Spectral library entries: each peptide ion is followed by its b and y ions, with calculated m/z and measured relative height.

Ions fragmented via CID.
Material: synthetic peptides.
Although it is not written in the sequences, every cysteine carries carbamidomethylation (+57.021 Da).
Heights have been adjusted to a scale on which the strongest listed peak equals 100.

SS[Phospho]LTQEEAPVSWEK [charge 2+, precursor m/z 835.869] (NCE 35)
276.1554/5 <y(2)>
462.2347/9 <y(3)>
469.1694/1 <b(4)>
549.2667/34 <y(4)>
597.2280/4 <b(5)>
601.7880/4 <y(10)(2+)>
648.3351/56 <y(5)>
652.3119/8 <y(11)(2+)>
708.8539/3 <y(12)(2+)>
726.2706/4 <b(6)>
745.3879/100 <y(6)>
792.3531/9 <y(13)(2+)>
816.4250/49 <y(7)>
855.3132/2 <b(7)>
926.3503/10 <b(8)>
945.4677/28 <y(8)>
1074.5103/29 <y(9)>
1122.4714/7 <b(10)>
1202.5688/11 <y(10)>
1209.5035/1 <b(11)>
1303.6165/8 <y(11)>
1395.5828/3 <b(12)>
1416.7006/1 <y(12)>
1524.6254/3 <b(13)>

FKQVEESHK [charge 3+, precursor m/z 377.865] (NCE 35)
147.1128/16 <y(1)>
186.1055/8 <y(3)(2+)>
202.6183/2 <b(3)(2+)>
250.6268/17 <y(4)(2+)>
252.1525/6 <b(4)(2+)>
276.1707/24 <b(2)>
284.1717/6 <y(2)>
315.1481/11 <y(5)(2+)>
316.6738/29 <b(5)(2+)>
364.6823/16 <y(6)(2+)>
371.2037/63 <y(3)>
381.1951/3 <b(6)(2+)>
404.2292/17 <b(3)>
424.7111/3 <b(7)(2+)>
428.7116/30 <y(7)(2+)>
492.7591/79 <y(8)(2+)>
500.2463/100 <y(4)>
503.2976/33 <b(4)>
629.2889/21 <y(5)>
632.3402/14 <b(5)>
728.3574/3 <y(6)>
761.3828/3 <b(6)>
856.4159/3 <y(7)>

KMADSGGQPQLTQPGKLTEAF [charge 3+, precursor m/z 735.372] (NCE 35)
237.1234/6 <y(2)>
366.1660/2 <y(3)>
388.1738/1 <b(8)(2+)>
431.7371/6 <y(8)(2+)>
446.2068/2 <b(4)>
467.2137/3 <y(4)>
495.7664/1 <y(9)(2+)>
500.7295/3 <b(10)(2+)>
546.2902/3 <y(10)(2+)>
557.2715/15 <b(11)(2+)>
580.2977/3 <y(5)>
590.2603/2 <b(6)>
602.8323/2 <y(11)(2+)>
607.7953/31 <b(12)(2+)>
647.2817/6 <b(7)>
666.8615/1 <y(12)(2+)>
671.8246/100 <b(13)(2+)>
708.3926/2 <y(6)>
715.3879/16 <y(13)(2+)>
720.3510/4 <b(14)(2+)>
765.4141/3 <y(7)>
775.3403/16 <b(8)>
807.9279/2 <y(15)(2+)>
812.9092/9 <b(16)(2+)>
862.4669/82 <y(8)>
869.4512/20 <b(17)(2+)>
879.9547/2 <y(17)(2+)>
919.9751/26 <b(18)(2+)>
972.9867/1 <y(19)(2+)>
984.4964/98 <b(19)(2+)>
990.5255/8 <y(9)>
1000.4517/4 <b(10)>
1020.0150/98 <b(20)(2+)>
1038.5070/10 <y(20)(2+)>
1091.5731/5 <y(10)>
1113.5358/4 <b(11)>
1204.6572/1 <y(11)>
1214.5834/2 <b(12)>
1342.6420/4 <b(13)>

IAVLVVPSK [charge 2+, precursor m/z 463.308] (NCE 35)
185.1284/41 <b(2)>
284.1969/34 <b(3)>
331.1976/23 <y(3)>
371.2471/37 <y(7)(2+)>
397.2809/33 <b(4)>
406.7657/1 <y(8)(2+)>
430.2660/45 <y(4)>
496.3493/32 <b(5)>
529.3344/72 <y(5)>
595.4178/17 <b(6)>
642.4185/72 <y(6)>
741.4869/100 <y(7)>
812.5240/9 <y(8)>

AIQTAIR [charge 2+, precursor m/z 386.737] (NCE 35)
175.1190/15 <y(1)>
185.1284/38 <b(2)>
288.2030/13 <y(2)>
294.6768/67 <y(5)(2+)>
313.1870/27 <b(3)>
351.2189/4 <y(6)(2+)>
359.2401/19 <y(3)>
414.2347/8 <b(4)>
460.2878/47 <y(4)>
485.2718/8 <b(5)>
588.3464/100 <y(5)>
598.3559/6 <b(6)>

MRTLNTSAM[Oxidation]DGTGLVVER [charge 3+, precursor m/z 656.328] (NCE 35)
288.1489/6 <b(2)>
304.1616/17 <y(2)>
359.1892/6 <b(6)(2+)>
387.2294/6 <y(7)(2+)>
389.1966/4 <b(3)>
402.7053/4 <b(7)(2+)>
403.2299/65 <y(3)>
415.7402/6 <y(8)(2+)>
438.2238/10 <b(8)(2+)>
473.2536/6 <y(9)(2+)>
502.2984/100 <y(4)>
511.7415/23 <b(9)(2+)>
546.7713/33 <y(10)(2+)>
569.2550/48 <b(10)(2+)>
582.2899/38 <y(11)(2+)>
597.7657/29 <b(11)(2+)>
615.3824/31 <y(5)>
616.3235/38 <b(5)>
625.8059/31 <y(12)(2+)>
648.2896/65 <b(12)(2+)>
672.4039/67 <y(6)>
676.8003/21 <b(13)(2+)>
717.3712/21 <b(6)>
733.3512/54 <y(14)(2+)>
773.4516/56 <y(7)>
782.8765/33 <b(15)(2+)>
789.8932/17 <y(15)(2+)>
804.4033/29 <b(7)>
830.4730/27 <y(8)>
832.4108/33 <b(16)(2+)>
840.4171/19 <y(16)(2+)>
875.4404/62 <b(8)>
896.9320/19 <b(17)(2+)>
945.5000/27 <y(9)>
1022.4758/6 <b(9)>
1092.5354/12 <y(10)>
1137.5027/6 <b(10)>
1163.5725/6 <y(11)>
1352.5933/2 <b(13)>

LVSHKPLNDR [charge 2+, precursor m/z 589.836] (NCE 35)
175.1190/6 <y(1)>
213.1598/1 <b(2)>
300.1918/1 <b(3)>
371.7140/1 <y(6)(2+)>
404.1888/2 <y(3)>
437.2507/11 <b(4)>
440.2434/13 <y(7)(2+)>
483.7594/44 <y(8)(2+)>
502.7798/1 <b(9)(2+)>
517.2729/4 <y(4)>
533.2936/6 <y(9)(2+)>
565.3456/39 <b(5)>
614.3256/100 <y(5)>
662.3984/1 <b(6)>
742.4206/24 <y(6)>
775.4825/1 <b(7)>
879.4796/4 <y(7)>
966.5115/7 <y(8)>
1004.5524/18 <b(9)>

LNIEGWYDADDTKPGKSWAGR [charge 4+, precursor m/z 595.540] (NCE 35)
228.1343/10 <b(2)>
341.2183/4 <b(3)>
363.2051/1 <y(10)(3+)>
429.7327/3 <y(8)(2+)>
463.5688/3 <y(13)(3+)>
470.2609/4 <b(4)>
501.9111/4 <y(14)(3+)>
544.3040/3 <y(10)(2+)>
556.2655/18 <y(15)(3+)>
576.2889/2 <y(5)>
601.8174/2 <y(11)(2+)>
618.2919/9 <y(16)(3+)>
637.2991/73 <y(17)(3+)>
659.3309/2 <y(12)(2+)>
680.3133/58 <y(18)(3+)>
694.8495/3 <y(13)(2+)>
713.3617/2 <b(6)>
718.0080/100 <y(19)(3+)>
752.3630/8 <y(14)(2+)>
833.8947/10 <y(15)(2+)>
955.4450/5 <y(17)(2+)>
1019.9663/2 <y(18)(2+)>

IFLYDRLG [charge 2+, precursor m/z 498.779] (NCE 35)
261.1598/43 <b(2)>
345.2245/2 <y(3)>
368.7030/4 <y(6)(2+)>
374.2438/13 <b(3)>
404.7213/2 <b(6)(2+)>
442.2372/3 <y(7)(2+)>
460.2514/13 <y(4)>
461.2633/9 <b(7)(2+)>
537.3071/3 <b(4)>
623.3148/46 <y(5)>
736.3988/100 <y(6)>
808.4352/3 <b(6)>
883.4672/6 <y(7)>